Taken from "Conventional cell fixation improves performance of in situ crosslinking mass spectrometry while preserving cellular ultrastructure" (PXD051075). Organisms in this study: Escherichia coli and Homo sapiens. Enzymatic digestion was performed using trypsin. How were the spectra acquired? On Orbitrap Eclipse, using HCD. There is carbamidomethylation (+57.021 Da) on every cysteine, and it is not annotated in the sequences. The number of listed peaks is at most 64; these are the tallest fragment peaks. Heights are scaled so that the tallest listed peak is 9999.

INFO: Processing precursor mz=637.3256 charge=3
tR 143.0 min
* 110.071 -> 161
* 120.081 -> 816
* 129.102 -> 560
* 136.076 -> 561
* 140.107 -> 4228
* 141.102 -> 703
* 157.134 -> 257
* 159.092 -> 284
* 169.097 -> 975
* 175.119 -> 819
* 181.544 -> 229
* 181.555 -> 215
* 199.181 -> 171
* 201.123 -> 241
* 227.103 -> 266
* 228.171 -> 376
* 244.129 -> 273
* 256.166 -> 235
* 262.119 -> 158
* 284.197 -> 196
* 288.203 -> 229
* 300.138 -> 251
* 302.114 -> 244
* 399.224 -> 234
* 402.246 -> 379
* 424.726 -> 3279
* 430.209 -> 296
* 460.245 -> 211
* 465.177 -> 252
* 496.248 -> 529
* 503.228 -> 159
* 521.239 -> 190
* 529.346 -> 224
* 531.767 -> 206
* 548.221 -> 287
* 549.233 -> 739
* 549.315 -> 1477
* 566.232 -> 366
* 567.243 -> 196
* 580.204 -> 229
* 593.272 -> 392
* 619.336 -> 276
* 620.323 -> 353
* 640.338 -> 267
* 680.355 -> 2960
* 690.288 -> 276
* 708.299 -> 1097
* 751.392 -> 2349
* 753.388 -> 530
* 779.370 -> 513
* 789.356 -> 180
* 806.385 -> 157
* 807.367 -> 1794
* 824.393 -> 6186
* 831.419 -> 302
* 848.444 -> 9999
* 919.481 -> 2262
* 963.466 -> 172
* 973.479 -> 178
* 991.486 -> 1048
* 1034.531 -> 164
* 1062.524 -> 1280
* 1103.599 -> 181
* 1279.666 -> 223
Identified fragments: 848.444 [y7], 424.726 [y7^2], 680.355 [y5], 751.392 [y6], 919.481 [y8], 807.367 [b6], 549.315 [y4], 1062.524 [b8], 708.299 [b5], 991.486 [b7], 169.097 [internal AP], 175.119 [y1], 120.081 [immonium F], 141.102 [internal AP-28], 136.076 [immonium Y], 496.248 [b7^2], 779.370 [a6], 593.272 [b4], 402.246 [y3], 228.171 [internal K(prop)A-28], 831.419 [y7-17], 430.209 [b3], 159.092 [immonium W], 690.288 [b5-18], 244.129 [b2], 227.103 [b2-17], 465.177 [internal DWY], 300.138 [internal PAM], 302.114 [internal DW], 256.166 [internal K(prop)A], 399.224 [internal DVK(prop)], 288.203 [y2], 580.204 [internal DWYD], 460.245 [y8^2], 531.767 [b8^2], 284.197 [internal VK(prop)], 1103.599 [y9], 789.356 [b6-18], 973.479 [b7-18], 1034.531 [a8], 262.119 [internal FN]
Call: KDWYDVK(prop)APAMFNIR (confidence 0.90)
PTMs: propionylation on K7; Bonds covered: 13 of 14; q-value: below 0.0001